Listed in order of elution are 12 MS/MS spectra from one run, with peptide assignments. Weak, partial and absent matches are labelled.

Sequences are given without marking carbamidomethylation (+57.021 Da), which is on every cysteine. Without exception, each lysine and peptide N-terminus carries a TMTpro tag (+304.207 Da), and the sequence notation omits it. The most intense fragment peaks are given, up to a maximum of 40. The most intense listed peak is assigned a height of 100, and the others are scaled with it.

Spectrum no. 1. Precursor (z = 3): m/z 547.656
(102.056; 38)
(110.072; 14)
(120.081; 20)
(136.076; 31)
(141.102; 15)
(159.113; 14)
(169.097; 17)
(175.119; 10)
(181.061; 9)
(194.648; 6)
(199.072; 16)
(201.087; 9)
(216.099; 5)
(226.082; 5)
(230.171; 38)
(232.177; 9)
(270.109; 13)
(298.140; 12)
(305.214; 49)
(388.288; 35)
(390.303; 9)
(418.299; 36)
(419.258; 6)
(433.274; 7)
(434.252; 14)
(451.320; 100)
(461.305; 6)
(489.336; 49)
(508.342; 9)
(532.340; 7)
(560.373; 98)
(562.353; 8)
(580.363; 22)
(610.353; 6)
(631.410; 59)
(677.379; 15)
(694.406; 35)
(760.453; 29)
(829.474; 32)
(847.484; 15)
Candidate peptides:
1) LAAAESVNEK as its M+1 isotope | almost certain
Mods: only the fixed ones | Calculated mass: 1638.9438 Da | Intensity explained: 65%
Fragment ions: 102.06 -> imm(E); 201.09 -> internal AE; 305.21 -> cleaved tag; 390.30 -> a1; 418.30 -> b1; 451.32 -> y1; 489.34 -> b2; 560.37 -> b3; 562.35 -> y2-H2O; 580.36 -> y2; 631.41 -> b4; 677.38 -> y3-NH3; 694.41 -> y3; 760.45 -> b5; 829.47 -> b6-H2O; 847.48 -> b6

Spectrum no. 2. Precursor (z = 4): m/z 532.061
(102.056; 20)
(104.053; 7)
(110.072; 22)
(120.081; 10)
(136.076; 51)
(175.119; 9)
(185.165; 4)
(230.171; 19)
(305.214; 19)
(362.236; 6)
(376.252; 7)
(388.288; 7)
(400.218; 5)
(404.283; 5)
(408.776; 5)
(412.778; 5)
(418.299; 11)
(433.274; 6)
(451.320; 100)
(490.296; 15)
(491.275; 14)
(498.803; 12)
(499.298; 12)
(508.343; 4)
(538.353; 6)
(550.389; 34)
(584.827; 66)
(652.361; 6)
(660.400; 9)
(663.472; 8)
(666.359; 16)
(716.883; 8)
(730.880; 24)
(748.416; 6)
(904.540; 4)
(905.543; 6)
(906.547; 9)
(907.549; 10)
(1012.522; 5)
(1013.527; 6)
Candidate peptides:
1) SKGDGDYELVK as its M+2 isotope | almost certain
Mods: only the fixed ones | Calculated mass: 2122.2092 Da | Intensity explained: 59%
Fragment ions: 102.06 -> imm(E); 136.08 -> imm(Y); 305.21 -> cleaved tag; 412.78 -> b2^2+; 451.32 -> y1; 498.80 -> b4^2+; 550.39 -> y2; 584.83 -> b6^2+; 663.47 -> y3; 666.36 -> b7^2+; 730.88 -> b8^2+

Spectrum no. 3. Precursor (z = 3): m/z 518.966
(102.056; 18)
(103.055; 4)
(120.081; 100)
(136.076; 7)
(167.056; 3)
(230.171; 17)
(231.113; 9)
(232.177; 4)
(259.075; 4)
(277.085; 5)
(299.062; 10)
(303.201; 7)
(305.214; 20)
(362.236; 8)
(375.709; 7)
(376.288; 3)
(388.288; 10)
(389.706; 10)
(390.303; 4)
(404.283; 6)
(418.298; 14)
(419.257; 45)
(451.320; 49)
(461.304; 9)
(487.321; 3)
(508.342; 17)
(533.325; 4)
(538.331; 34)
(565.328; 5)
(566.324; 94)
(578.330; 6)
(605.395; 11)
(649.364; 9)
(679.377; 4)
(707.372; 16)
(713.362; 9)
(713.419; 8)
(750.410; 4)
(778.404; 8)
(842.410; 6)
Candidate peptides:
1) LCELEPGK as its M+1 isotope | almost certain
Mods: only the fixed ones | Calculated mass: 1552.8780 Da | Intensity explained: 27%
Fragment ions: 102.06 -> imm(E); 303.20 -> y3^2+; 305.21 -> cleaved tag; 390.30 -> a1; 418.30 -> b1; 451.32 -> y1; 508.34 -> y2; 578.33 -> b2; 605.40 -> y3; 679.38 -> a3; 707.37 -> b3

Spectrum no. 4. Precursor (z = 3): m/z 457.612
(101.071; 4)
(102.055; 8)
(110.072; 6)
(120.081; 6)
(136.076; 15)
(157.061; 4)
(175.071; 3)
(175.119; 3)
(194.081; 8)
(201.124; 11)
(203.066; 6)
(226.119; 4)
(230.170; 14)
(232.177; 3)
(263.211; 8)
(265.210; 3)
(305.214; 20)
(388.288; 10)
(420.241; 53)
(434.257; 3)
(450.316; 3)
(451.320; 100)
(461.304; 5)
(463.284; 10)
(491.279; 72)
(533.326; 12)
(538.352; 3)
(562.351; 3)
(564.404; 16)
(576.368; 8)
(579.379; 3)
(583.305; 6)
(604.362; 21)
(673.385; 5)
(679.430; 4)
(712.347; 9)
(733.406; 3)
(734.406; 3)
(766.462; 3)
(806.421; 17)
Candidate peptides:
1) DALSDLK as its M+1 isotope | almost certain
Mods: only the fixed ones | Calculated mass: 1368.8110 Da | Intensity explained: 70%
Fragment ions: 175.07 -> internal SD-CO; 201.12 -> internal LS; 203.07 -> internal SD; 305.21 -> cleaved tag; 420.24 -> b1; 451.32 -> y1; 463.28 -> a2; 491.28 -> b2; 564.40 -> y2; 576.37 -> a3; 604.36 -> b3; 673.39 -> b4-H2O; 679.43 -> y3; 766.46 -> y4; 806.42 -> b5

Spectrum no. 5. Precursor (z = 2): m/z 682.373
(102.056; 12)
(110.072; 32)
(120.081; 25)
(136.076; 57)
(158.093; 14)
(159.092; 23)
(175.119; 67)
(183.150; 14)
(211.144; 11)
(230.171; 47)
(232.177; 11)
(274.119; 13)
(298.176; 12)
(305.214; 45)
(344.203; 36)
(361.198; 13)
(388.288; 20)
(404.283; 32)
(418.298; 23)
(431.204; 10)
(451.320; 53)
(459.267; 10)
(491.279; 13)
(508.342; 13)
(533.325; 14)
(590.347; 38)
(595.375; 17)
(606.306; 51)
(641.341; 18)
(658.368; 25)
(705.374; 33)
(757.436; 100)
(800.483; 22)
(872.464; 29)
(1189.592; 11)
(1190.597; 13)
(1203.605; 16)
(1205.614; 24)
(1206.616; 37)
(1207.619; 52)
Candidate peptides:
1) ADDVPLSWR as its M+1 isotope | almost certain
Mods: only the fixed ones | Calculated mass: 1361.7264 Da | Intensity explained: 41%
Fragment ions: 158.09 -> y1-NH3; 159.09 -> imm(W); 175.12 -> y1; 298.18 -> internal PLS; 305.21 -> cleaved tag; 361.20 -> y2; 431.20 -> y3-NH3; 491.28 -> b2; 606.31 -> b3; 641.34 -> y5-NH3; 658.37 -> y5; 705.37 -> b4; 757.44 -> y6; 872.46 -> y7

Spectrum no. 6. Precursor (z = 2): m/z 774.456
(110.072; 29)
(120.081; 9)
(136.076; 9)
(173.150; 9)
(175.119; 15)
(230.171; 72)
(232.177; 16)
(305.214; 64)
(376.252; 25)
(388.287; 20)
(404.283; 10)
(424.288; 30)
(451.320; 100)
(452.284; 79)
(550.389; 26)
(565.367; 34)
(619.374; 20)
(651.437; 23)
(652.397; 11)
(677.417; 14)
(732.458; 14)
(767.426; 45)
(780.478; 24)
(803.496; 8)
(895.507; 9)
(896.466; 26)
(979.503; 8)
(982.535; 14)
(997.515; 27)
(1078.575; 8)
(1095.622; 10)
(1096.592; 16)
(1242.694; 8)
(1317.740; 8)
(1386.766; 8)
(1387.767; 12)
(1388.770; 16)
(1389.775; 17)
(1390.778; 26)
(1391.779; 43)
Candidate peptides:
1) FLSDETVK as its M+1 isotope | almost certain
Mods: only the fixed ones | Calculated mass: 1545.8900 Da | Intensity explained: 59%
Fragment ions: 120.08 -> imm(F); 305.21 -> cleaved tag; 424.29 -> a1; 451.32 -> y1; 452.28 -> b1; 550.39 -> y2; 565.37 -> b2; 651.44 -> y3; 652.40 -> b3; 767.43 -> b4; 780.48 -> y4; 895.51 -> y5; 896.47 -> b5; 979.50 -> b6-H2O; 982.54 -> y6; 997.52 -> b6; 1078.58 -> b7-H2O; 1095.62 -> y7; 1096.59 -> b7

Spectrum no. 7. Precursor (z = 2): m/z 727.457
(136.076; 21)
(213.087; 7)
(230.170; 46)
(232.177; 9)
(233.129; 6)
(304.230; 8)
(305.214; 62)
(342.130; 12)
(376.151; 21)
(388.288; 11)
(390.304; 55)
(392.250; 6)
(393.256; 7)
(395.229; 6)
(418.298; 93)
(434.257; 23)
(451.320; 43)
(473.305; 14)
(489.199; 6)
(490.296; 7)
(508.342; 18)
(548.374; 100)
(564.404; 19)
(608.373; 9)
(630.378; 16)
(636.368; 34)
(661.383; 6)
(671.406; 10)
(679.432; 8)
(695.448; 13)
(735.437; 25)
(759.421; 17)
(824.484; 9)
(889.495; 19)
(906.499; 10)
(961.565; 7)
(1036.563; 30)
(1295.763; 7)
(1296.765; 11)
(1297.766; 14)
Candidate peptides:
1) ELGGIDIK as its M+1 isotope | about even
2) ERALDLK as its M+1 isotope | less likely
3) EIEGRLK as its M+1 isotope | less likely
The evidence is split between these peptides.
Fragment ions under the best match: 305.21 -> cleaved tag; 434.26 -> b1; 451.32 -> y1; 564.40 -> y2; 661.38 -> b4; 679.43 -> y3; 889.50 -> b6

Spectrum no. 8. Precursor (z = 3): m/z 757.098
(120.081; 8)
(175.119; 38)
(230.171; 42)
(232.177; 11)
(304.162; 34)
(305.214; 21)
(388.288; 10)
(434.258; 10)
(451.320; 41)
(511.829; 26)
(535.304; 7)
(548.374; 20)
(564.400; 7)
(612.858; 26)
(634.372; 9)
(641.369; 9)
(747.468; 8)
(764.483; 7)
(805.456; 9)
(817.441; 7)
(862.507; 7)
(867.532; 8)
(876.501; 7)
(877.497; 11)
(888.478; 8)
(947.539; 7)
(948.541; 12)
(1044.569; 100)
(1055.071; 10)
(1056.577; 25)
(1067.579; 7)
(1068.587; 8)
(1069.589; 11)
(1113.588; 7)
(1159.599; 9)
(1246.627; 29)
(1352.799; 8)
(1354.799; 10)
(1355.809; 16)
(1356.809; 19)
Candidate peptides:
1) GKIDSN[Deamidated]GVASALLEER as its M+1 isotope | more likely than not
Fragment ions: 175.12 -> y1; 304.16 -> y2; 305.21 -> cleaved tag; 511.83 -> b4^2+; 612.86 -> b6^2+; 641.37 -> b7^2+; 805.46 -> b11^2+; 817.44 -> y7; 888.48 -> y8; 1044.57 -> y10; 1159.60 -> y11; 1246.63 -> y12

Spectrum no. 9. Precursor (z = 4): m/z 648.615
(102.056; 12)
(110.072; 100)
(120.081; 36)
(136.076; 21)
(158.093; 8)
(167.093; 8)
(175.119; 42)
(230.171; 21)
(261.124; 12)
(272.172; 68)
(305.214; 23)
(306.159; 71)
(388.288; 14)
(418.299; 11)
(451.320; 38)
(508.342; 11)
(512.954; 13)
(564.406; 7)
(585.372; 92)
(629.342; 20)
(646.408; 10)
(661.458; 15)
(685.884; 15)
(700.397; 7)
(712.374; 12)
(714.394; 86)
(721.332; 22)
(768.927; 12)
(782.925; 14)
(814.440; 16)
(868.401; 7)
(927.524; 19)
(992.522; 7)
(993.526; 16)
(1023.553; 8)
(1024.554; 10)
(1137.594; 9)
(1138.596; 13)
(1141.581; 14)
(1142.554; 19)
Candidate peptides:
1) ELVDRNPELGHVLNDPSILR as its M+1 isotope | almost certain
Mods: only the fixed ones | Calculated mass: 2589.4199 Da | Intensity explained: 48%
Fragment ions: 102.06 -> imm(E); 110.07 -> imm(H); 158.09 -> y1-NH3; 175.12 -> y1; 305.21 -> cleaved tag; 585.37 -> y5; 629.34 -> b8^2+; 646.41 -> b3; 685.88 -> b9^2+; 700.40 -> y6; 714.39 -> b10^2+; 782.93 -> b11^2+; 814.44 -> y7; 927.52 -> y8

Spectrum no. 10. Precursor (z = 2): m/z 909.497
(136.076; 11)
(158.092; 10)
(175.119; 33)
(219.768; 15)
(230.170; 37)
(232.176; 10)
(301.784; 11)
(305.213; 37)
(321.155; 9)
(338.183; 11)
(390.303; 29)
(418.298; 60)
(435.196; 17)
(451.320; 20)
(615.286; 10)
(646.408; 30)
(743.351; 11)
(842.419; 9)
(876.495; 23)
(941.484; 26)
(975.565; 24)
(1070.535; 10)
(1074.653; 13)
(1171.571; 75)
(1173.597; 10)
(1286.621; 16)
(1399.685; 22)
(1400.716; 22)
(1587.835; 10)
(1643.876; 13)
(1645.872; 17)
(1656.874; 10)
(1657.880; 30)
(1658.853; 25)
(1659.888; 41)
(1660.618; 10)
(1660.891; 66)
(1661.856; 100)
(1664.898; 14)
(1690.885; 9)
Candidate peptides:
1) LLDTEVVQYNYR as its M+1 isotope | almost certain
Mods: only the fixed ones | Calculated mass: 1815.9692 Da | Intensity explained: 51%
Fragment ions: 136.08 -> imm(Y); 158.09 -> y1-NH3; 175.12 -> y1; 305.21 -> cleaved tag; 321.16 -> y2-NH3; 338.18 -> y2; 390.30 -> a1; 418.30 -> b1; 435.20 -> y3-NH3; 615.29 -> y4; 646.41 -> b3; 743.35 -> y5; 842.42 -> y6; 876.50 -> b5; 941.48 -> y7; 975.57 -> b6; 1070.54 -> y8; 1074.65 -> b7; 1171.57 -> y9; 1286.62 -> y10; 1399.69 -> y11

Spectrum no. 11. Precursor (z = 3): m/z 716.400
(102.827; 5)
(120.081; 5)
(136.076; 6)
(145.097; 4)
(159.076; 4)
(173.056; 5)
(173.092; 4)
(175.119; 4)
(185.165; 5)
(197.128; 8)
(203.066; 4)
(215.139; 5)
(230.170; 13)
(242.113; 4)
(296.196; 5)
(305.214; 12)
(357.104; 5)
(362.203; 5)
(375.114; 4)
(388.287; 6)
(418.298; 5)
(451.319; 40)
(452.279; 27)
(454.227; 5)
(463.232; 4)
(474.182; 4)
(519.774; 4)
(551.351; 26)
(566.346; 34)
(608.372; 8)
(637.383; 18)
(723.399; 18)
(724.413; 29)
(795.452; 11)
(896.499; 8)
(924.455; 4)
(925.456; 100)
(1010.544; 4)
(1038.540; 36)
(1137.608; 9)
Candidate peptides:
1) FVGDSDLVLTASADK as its M+1 isotope | almost certain
Mods: only the fixed ones | Calculated mass: 2145.1814 Da | Intensity explained: 84%
Fragment ions: 120.08 -> imm(F); 145.10 -> internal TA-CO; 159.08 -> internal AS; 173.06 -> internal GD; 173.09 -> internal TA; 197.13 -> internal LT-H2O; 203.07 -> internal DS; 215.14 -> internal LT; 305.21 -> cleaved tag; 375.11 -> internal GDSD; 451.32 -> y1; 452.28 -> b1; 551.35 -> b2; 566.35 -> y2; 608.37 -> b3; 637.38 -> y3; 723.40 -> b4; 724.41 -> y4; 795.45 -> y5; 896.50 -> y6; 925.46 -> b6; 1010.54 -> a7; 1038.54 -> b7; 1137.61 -> b8

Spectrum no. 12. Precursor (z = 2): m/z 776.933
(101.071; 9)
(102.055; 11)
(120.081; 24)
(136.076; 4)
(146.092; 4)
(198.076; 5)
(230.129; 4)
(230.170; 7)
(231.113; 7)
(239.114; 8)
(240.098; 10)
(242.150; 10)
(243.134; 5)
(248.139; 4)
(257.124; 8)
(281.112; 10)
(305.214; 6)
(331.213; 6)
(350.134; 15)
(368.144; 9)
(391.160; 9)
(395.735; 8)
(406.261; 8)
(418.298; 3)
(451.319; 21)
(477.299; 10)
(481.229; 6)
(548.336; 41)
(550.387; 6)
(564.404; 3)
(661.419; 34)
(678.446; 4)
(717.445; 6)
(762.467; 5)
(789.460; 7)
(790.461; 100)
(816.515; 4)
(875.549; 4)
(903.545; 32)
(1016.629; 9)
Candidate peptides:
1) TAAIEILQQFD | almost certain
Mods: only the fixed ones | Calculated mass: 1551.8469 Da | Intensity explained: 69%
Fragment ions: 101.07 -> imm(Q); 102.06 -> imm(E); 120.08 -> imm(F); 242.15 -> internal LQ; 243.13 -> internal IE; 257.12 -> internal QQ; 281.11 -> y2; 305.21 -> cleaved tag; 391.16 -> y3-H2O; 406.26 -> b1; 477.30 -> b2; 548.34 -> b3; 661.42 -> b4; 762.47 -> a5; 790.46 -> b5; 875.55 -> a6; 903.55 -> b6; 1016.63 -> b7

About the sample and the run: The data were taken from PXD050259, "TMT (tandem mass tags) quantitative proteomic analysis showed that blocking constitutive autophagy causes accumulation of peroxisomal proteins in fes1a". The material is from Arabidopsis thaliana. Conditions of this sample: material: seedlings; medium: MS solid medium. Cleavage enzyme: trypsin. The instrument in this experiment was Q Exactive HF; ions were fragmented by HCD.